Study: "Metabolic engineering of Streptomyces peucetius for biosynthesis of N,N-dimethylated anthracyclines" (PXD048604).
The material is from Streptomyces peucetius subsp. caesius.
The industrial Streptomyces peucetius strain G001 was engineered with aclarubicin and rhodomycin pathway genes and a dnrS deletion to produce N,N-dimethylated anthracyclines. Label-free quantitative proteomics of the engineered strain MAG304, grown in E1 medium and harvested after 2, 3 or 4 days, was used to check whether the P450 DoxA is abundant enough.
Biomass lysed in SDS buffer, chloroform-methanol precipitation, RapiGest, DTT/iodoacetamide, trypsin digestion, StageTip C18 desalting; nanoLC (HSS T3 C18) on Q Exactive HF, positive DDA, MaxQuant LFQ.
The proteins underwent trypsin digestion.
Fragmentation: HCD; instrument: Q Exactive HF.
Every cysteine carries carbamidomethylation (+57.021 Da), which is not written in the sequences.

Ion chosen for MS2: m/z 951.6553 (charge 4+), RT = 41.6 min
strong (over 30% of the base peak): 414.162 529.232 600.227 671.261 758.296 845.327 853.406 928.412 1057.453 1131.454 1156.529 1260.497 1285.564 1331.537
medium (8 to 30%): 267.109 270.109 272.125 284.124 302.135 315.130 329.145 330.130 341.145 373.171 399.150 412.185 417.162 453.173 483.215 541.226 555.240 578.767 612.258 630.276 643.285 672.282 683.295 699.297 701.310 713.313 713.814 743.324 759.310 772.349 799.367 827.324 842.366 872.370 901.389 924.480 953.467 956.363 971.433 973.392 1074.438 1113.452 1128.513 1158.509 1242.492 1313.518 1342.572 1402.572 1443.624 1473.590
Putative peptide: NAEAGREAEEVEGTEEAGAETAEAAAEGTQSSAGEHEE (prob. 0.99)
Mods: none; Precursor mass error: +3.2 ppm; Explained intensity: 76%; Bond coverage: 19 of 37
Fragment assignments: int(EH) 267.109; int(AEA) 272.125; int(AET-H2O) 284.124; int(AET) 302.135; b3 315.130; int(AEAG) 329.145; int(EAE) 330.130; int(AETA) 373.171; y3 414.162; int(EGTE) 417.162; int(GEHE) 453.173; b10(2+) 529.232; b11(2+) 578.767; y5 600.227; b12(2+) 643.285; y6 671.261; b14-H2O(2+) 713.313; b14-NH3(2+) 713.814; y7 758.296; b8 799.367; y8-H2O 827.324; b16-H2O(2+) 842.366; y8 845.327; b9 928.412; y9-NH3 956.363; y9 973.392; b10 1057.453; y10 1074.438; y11-H2O 1113.452; y11 1131.454; b11 1156.529; y12-H2O 1242.492; y12 1260.497; b12 1285.564; y13-H2O 1313.518; y13 1331.537; b13 1342.572; y14 1402.572; b14 1443.624